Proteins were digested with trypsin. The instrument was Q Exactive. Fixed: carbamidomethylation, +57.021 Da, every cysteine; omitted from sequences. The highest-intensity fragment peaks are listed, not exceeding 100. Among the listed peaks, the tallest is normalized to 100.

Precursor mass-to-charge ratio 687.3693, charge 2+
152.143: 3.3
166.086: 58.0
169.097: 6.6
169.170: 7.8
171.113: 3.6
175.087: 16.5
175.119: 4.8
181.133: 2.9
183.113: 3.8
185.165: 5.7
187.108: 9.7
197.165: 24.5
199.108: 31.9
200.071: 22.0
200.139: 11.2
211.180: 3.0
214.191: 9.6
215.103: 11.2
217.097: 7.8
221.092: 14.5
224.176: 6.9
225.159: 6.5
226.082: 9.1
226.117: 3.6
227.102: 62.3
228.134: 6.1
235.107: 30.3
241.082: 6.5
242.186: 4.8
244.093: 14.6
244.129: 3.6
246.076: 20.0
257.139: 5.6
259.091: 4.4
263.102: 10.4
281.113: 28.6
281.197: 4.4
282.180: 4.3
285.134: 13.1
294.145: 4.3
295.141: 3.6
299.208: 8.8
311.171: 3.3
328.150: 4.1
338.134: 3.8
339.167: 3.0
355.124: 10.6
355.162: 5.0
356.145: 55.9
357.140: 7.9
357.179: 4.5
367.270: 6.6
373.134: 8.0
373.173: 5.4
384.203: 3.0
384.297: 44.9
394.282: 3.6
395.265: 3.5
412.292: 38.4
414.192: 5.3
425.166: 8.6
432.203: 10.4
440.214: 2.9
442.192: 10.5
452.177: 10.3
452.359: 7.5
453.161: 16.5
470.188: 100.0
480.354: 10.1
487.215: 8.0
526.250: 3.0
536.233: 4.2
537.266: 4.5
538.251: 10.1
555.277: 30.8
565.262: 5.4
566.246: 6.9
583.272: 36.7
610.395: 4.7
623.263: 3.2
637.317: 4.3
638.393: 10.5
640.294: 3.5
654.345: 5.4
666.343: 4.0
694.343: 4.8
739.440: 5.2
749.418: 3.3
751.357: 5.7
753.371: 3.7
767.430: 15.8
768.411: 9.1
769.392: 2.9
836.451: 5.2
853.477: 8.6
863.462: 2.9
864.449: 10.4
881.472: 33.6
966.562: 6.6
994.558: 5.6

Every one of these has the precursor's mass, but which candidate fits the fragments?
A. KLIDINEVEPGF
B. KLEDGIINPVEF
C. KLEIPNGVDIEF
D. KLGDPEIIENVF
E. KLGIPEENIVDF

E, KLGIPEENIVDF.

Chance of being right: 0.99
Labelled peaks:
166.086	y1
214.191	a2
224.176	b2-H2O
225.159	b2-NH3
242.186	b2
263.102	y2-H2O
281.113	y2
281.197	b3-H2O
282.180	b3-NH3
299.208	b3
338.134	PEE-H2O internal
339.167	ENI-H2O internal
355.124	EEN-H2O internal
356.145	PEE internal
357.179	ENI internal
373.134	EEN internal
384.297	a4
394.282	b4-H2O
395.265	b4-NH3
412.292	b4
470.188	PEEN internal
583.272	PEENI internal
610.395	a6
638.393	b6
739.440	a7
749.418	b7-H2O
767.430	b7
853.477	a8
863.462	b8-H2O
864.449	b8-NH3
881.472	b8
966.562	a9
994.558	b9